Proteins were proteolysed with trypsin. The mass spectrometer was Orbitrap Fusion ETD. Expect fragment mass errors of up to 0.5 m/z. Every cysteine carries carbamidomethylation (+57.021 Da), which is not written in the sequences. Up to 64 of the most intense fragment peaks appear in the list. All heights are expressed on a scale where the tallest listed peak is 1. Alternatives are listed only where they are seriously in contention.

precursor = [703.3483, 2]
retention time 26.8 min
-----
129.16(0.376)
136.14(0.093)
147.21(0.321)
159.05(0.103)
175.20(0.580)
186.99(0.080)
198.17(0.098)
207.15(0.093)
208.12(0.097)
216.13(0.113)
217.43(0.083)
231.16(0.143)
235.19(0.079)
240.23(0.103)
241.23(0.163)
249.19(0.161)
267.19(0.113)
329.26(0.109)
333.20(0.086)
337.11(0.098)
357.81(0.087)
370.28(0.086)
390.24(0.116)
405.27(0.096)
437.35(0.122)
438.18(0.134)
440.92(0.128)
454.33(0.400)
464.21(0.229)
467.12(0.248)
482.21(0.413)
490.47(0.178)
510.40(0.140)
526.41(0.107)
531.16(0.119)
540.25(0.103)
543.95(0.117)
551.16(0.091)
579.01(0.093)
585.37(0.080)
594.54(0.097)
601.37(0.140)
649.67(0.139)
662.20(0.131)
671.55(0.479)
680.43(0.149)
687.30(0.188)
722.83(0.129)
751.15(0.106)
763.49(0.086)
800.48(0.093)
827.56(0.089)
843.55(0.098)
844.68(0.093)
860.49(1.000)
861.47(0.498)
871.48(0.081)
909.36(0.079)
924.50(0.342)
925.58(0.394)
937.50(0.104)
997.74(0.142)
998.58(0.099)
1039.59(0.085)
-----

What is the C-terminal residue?
Arginine, R.

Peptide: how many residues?
Peptide length = 12 residues.

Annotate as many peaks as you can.
175.20 y1 +R, 680.43 y5, 827.56 y6 +M[Oxidation], 924.50 y7 +P, 216.13 b3 +GGT, 482.21 b5 +EH, 198.17 b3-18, 464.21 b5-18, 136.14 immonium Y

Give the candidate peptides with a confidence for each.
GGTEHPM[Oxidation]TLYKR (confidence 99%)

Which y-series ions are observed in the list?
y1, y5, y6 and y7.

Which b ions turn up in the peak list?
b3 and b5.

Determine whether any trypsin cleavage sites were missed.
n = 1; after K11.

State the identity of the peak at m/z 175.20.
It is y1 at m/z 175.20: the last residue (R), charge 1+.